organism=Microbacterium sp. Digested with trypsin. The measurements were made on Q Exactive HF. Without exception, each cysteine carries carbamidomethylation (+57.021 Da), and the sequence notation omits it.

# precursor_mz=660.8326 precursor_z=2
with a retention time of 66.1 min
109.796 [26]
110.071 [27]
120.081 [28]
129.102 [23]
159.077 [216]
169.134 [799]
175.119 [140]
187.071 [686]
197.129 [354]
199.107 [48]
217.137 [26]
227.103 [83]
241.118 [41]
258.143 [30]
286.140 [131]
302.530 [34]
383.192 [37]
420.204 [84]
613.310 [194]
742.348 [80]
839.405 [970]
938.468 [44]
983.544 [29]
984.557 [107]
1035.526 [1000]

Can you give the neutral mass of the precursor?
Neutral mass = 2 × (m/z − 1.00728) = 1319.651 Da.

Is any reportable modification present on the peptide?
No modifications to list.

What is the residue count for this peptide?
12 residues.

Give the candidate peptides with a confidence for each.
DAVPVPEGFAYR
Estimated confidence: 99%

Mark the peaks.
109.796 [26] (unassigned)
110.071 [27] (unassigned)
120.081 [28] (F immonium)
129.102 [23] (unassigned)
159.077 [216] (a2)
169.134 [799] (VP-CO internal)
175.119 [140] (y1)
187.071 [686] (b2)
197.129 [354] (VP internal)
199.107 [48] (PE-CO internal)
217.137 [26] (unassigned)
227.103 [83] (PE internal)
241.118 [41] (unassigned)
258.143 [30] (a3)
286.140 [131] (b3)
302.530 [34] (unassigned)
383.192 [37] (b4)
420.204 [84] (y7²⁺)
613.310 [194] (y5)
742.348 [80] (y6)
839.405 [970] (y7)
938.468 [44] (y8)
983.544 [29] (unassigned)
984.557 [107] (unassigned)
1035.526 [1000] (y9)

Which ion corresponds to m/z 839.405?
The peak at m/z 839.405 is assigned to y7, which represents the last 7 residues (PEGFAYR), charge 1+.

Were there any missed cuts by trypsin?
The peptide contains none.